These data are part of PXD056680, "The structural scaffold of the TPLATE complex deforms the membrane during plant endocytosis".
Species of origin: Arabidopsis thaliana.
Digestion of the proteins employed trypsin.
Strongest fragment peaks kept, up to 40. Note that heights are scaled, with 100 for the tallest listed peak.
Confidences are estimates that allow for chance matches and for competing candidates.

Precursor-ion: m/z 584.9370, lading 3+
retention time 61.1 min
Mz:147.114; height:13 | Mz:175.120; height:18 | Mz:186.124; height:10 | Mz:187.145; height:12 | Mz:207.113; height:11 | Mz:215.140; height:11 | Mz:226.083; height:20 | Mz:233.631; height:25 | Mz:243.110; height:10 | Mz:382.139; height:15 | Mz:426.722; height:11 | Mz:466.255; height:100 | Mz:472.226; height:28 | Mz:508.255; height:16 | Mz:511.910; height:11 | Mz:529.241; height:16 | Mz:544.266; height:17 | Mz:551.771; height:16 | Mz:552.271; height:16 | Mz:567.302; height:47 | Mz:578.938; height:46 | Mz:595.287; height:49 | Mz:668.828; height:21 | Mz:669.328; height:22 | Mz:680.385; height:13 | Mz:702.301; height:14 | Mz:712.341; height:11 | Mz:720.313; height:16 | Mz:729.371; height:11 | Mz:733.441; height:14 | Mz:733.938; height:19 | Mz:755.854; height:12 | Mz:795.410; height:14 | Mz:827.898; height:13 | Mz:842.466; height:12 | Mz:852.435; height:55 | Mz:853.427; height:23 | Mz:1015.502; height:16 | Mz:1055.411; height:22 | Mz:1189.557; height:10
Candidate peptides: {"QNSSFSSYGDLTPH[+57.0215]R": "75%", "anything else": "25%"}
Peak identities: y1 at 175.120, y3 at 466.255, y3^2 at 233.631, y4 at 567.302, y5 at 680.385, y6 at 795.410, y7 at 852.435, y7^2 at 426.722, y8 at 1015.502, y8^2 at 508.255, y9^2 at 551.771, y10 at 1189.557, y10^2 at 595.287, y11^2 at 668.828, y12^2 at 712.341, y13^2 at 755.854, b2 at 243.110, b2-NH3 at 226.083, b10-H2O at 1055.411, parent-H2O^3 at 578.938, internal LT-CO at 187.145, internal LT at 215.140, y9^2 13C at 552.271, y11^2 13C at 669.328